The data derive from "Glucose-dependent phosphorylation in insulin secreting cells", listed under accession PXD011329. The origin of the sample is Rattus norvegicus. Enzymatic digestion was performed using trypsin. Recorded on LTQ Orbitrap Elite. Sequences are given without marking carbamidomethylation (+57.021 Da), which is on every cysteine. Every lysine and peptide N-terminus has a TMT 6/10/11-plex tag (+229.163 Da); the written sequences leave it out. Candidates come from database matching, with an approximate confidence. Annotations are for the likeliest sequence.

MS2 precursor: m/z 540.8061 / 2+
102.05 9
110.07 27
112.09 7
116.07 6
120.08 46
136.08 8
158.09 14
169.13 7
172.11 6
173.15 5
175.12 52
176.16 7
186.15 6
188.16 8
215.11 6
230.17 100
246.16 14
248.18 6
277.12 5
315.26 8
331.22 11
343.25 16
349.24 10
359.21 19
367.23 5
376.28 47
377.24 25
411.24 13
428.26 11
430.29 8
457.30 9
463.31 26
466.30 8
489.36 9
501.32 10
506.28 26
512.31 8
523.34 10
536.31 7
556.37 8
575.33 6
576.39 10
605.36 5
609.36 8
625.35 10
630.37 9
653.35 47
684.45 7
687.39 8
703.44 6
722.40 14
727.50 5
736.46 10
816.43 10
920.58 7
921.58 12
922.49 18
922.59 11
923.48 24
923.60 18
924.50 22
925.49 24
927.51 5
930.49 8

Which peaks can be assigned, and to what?
102.05 immonium E, 112.09 immonium R-NH3, 120.08 immonium F, 158.09 y(1)-NH3, 175.12 y(1), 215.11 y(2)-NH3, 230.17 cleaved tag, 331.22 a(1), 359.21 b(1), 411.24 y(4)-NH3, 428.26 y(4), 506.28 b(2), 575.33 y(5), 625.35 a(3), 653.35 b(3), 722.40 y(6)

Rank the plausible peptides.
  EFFPVGR (95%)

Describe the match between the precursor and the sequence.
By calculation the m/z is 540.8056, which means an error of +0.9 ppm.

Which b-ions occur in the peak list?
b1, b2 and b3.

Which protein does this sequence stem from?
Crystallin zeta like 1 (Cryzl1, Q5XI39), residues 58 to 64 (shared; other genes: 2).